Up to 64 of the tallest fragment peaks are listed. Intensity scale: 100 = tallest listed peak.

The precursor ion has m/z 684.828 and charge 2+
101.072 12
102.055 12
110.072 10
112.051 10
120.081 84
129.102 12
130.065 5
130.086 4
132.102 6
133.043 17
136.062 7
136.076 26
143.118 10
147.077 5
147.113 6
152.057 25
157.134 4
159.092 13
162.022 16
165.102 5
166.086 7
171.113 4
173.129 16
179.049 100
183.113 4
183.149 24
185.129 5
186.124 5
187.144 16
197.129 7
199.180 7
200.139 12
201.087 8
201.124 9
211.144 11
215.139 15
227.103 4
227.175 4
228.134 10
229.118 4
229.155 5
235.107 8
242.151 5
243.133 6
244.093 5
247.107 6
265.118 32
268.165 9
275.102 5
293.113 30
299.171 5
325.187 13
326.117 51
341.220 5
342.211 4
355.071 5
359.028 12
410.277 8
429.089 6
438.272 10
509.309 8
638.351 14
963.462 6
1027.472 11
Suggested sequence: EYLPIGGLAEFC[Carbamidomethyl]
Match confidence: 0.60
Next best: something else (prob. 0.40)
What each peak is:
- a1, 102.055
- immonium F, 120.081
- immonium C(cam), 133.043
- immonium Y, 136.076
- internal IG-CO, 143.118
- internal LA-CO, 157.134
- internal IG, 171.113
- y1, 179.049
- internal LP-CO, 183.149
- internal LA, 185.129
- internal AE, 201.087
- internal LP, 211.144
- internal IGG, 228.134
- internal GLA, 242.151
- a2, 265.118
- internal PIG, 268.165
- b2-H2O, 275.102
- b2, 293.113
- internal GGLA, 299.171
- internal PIGG, 325.187
- y2, 326.117
- internal IGGL, 341.220
- internal PIGGL, 438.272
- internal PIGGLA, 509.309
- y9, 963.462

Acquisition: The sample was taken from Mus musculus. Recorded for this sample: strain: NOD; material: pancreatic islets. The peptides come from proteins digested with trypsin. MS used: timsTOF. Fragment peaks have been charge-reduced to 1+ wherever their charge could be determined.